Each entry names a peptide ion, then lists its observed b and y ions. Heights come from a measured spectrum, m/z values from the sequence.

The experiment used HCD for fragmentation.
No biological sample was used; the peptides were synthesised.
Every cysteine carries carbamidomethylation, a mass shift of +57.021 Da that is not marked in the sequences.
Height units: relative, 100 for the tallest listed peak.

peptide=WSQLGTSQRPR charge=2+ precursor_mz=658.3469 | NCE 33
175.119;29 "y1",272.172;90 "y2",274.119;20 "b2"
401.220;13 "y7++",402.177;44 "b3",428.273;7 "y3"
457.762;25 "y8++",515.261;14 "b4",521.791;84 "y9++"
565.307;89 "y10++",643.363;28 "y5",744.411;18 "y6"
801.433;100 "y7",914.517;48 "y8",1042.575;22 "y9"
1044.522;32 "b9",1129.607;28 "y10",1141.575;17 "b10"

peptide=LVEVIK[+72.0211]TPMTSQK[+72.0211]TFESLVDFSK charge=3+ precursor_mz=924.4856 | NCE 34
147.113;61 "y1",213.160;74 "b2",234.145;60 "y2"
342.202;100 "b3",381.213;55 "y3",428.263;11 "b7++"
441.271;62 "b4",496.240;95 "y4",542.310;25 "b9++"
554.355;24 "b5",595.309;60 "y5",708.393;31 "y6"
754.471;15 "b6",795.425;66 "y7",855.519;30 "b7"
1071.536;80 "y9",1172.583;69 "y10"

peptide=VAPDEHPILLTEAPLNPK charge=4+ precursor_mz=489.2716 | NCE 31
147.113;49 "y1",171.113;100 "b2",244.166;19 "y2"
268.166;4 "b3",284.676;52 "y5++",320.195;6 "y6++"
358.208;10 "y3",383.193;4 "b4",430.219;2 "b8++"
471.293;22 "y4",486.761;6 "b9++",568.345;65 "y5"
593.827;2 "b11++",639.382;21 "y6",658.348;2 "b12++"
693.867;1 "b13++",786.443;1 "y14++",859.431;1 "b8"
869.473;6 "y8",972.515;4 "b9",982.557;3 "y9"
1085.599;1 "b10",1095.641;1 "y10",1186.647;1 "b11"

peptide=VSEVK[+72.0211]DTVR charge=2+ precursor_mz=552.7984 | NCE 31
175.119;50 "y1",187.108;53 "b2",274.187;10 "y2"
316.150;35 "b3",345.693;17 "y5++",375.235;28 "y3"
395.227;13 "y6++",415.219;12 "b4",459.748;2 "y7++"
490.262;84 "y4",503.264;7 "y8++",615.335;24 "b5"
690.378;100 "y5",789.446;65 "y6",918.489;58 "y7"
1005.521;73 "y8"

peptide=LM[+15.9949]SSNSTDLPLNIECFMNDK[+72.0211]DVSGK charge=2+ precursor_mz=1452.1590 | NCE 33
147.113;29 "y1",261.127;40 "b2",291.166;100 "y3"
348.159;30 "b3",390.235;50 "y4",435.191;64 "b4"
505.262;70 "y5",705.378;82 "y6",820.405;52 "y7"
852.340;60 "b8",934.448;87 "y8",965.424;38 "b9"
1065.488;67 "y9",1084.006;32 "y18++",1212.557;45 "y10"

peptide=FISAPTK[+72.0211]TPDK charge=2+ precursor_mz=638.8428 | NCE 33
147.113;10 "y1",261.160;45 "b2",262.140;4 "y2"
348.192;18 "b3",359.193;44 "y3",419.229;4 "b4"
429.732;33 "y7++",460.240;22 "y4",465.251;3 "y8++"
508.277;1 "b9++",660.356;7 "y5",761.404;10 "y6"
858.457;100 "y7",929.494;19 "y8",1016.526;97 "y9"
1129.610;2 "y10"

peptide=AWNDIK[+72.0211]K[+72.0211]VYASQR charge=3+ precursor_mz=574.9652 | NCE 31
175.119;13 "y1",231.127;5 "y4++",258.124;21 "b2"
303.178;1 "y2",312.659;4 "y5++",362.193;1 "y6++"
372.167;5 "b3",390.210;24 "y3",400.701;1 "b6++"
461.247;48 "y4",462.251;14 "y7++",487.194;15 "b4"
500.759;3 "b7++",562.309;6 "y8++",600.278;12 "b5"
624.310;100 "y5",631.824;1 "b9++",667.343;1 "b10++"
710.859;1 "b11++",723.378;38 "y6",800.394;13 "b6"
923.495;13 "y7",1000.510;7 "b7",1099.578;2 "b8"
1123.611;4 "y8",1236.695;1 "y9",1465.765;1 "y11"

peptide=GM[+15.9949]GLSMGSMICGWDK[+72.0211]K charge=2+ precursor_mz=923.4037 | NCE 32
147.113;38 "y1",205.064;57 "b2",262.086;100 "b3"
347.229;64 "y2",375.170;17 "b4",462.256;41 "y3"
598.776;1 "y9++",648.335;46 "y4",692.807;2 "y11++"
705.357;41 "y5",737.296;3 "b8",792.865;5 "y13++"
868.336;3 "b9",894.893;15 "y15++",1109.512;7 "y8"
1196.544;2 "y9",1198.472;2 "b12",1253.565;19 "y10"
1471.638;14 "y12"

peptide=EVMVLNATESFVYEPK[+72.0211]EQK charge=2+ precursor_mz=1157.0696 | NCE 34
147.113;6 "y1",229.118;36 "b2",275.171;6 "y2"
360.159;37 "b3",404.214;8 "y3",459.227;12 "b4"
604.330;9 "y4",701.383;100 "y5",830.425;14 "y6"
993.489;18 "y7",1092.548;8 "y18++",1092.557;8 "y8"
1239.626;6 "y9",1326.658;5 "y10",1455.700;6 "y11"
1556.748;7 "y12"

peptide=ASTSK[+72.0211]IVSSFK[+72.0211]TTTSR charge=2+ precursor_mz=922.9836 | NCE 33
175.119;18 "y1",262.151;8 "y2",363.199;5 "y3"
464.246;8 "y4",547.272;10 "b5",565.294;9 "y5"
765.410;13 "y6",912.479;12 "y7",999.511;31 "y8"
1086.543;85 "y9",1185.611;100 "y10",1298.695;57 "y11"
1498.811;10 "y12"